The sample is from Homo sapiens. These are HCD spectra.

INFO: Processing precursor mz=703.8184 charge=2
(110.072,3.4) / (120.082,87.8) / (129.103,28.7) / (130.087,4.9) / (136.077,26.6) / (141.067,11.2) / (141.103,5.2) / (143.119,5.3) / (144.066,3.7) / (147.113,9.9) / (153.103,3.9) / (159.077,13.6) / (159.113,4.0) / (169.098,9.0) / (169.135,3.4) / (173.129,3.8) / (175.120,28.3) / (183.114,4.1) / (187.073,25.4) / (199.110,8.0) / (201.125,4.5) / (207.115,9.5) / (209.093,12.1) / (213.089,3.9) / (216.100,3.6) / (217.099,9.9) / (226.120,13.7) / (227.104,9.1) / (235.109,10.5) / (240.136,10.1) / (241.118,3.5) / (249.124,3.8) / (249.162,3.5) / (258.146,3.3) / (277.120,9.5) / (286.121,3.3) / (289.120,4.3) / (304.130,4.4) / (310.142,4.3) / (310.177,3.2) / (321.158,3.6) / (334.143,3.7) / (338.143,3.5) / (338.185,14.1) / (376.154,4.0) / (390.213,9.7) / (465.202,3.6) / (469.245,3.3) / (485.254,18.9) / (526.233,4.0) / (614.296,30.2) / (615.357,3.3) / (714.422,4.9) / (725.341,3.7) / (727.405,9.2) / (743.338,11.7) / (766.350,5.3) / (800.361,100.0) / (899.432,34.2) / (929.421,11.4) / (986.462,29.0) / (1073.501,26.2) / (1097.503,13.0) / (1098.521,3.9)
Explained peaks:
175.120  y1 +R
338.185  y2 +Y
485.254  y3 +F
614.296  y4 +E
743.338  y5 +E
800.361  y6 +G
899.432  y7 +V
986.462  y8 +S
1073.501  y9 +S
187.073  b2 +GE
334.143  b3 +F
321.158  y2-NH3
159.077  a2
207.115  int. FS-CO
217.099  int. FS-H2O
235.109  int. FS
249.124  int. EF-CO
277.120  int. EF
120.082  immonium F
136.077  immonium Y
Potential peptides:
1) GEFSSVGEEFYR (confidence 99%)
Elemental formula: C63H87N15O22 | Theoretical neutral mass: 1405.6150 Da | Matched intensity: 64% | Bond coverage: 10 of 11 | Protein: Spartin (SPART, Q8N0X7) | Position in protein: 192-203 | Neutral mass: 1405.622 Da | Order not fixed by the main ion series: G1-E2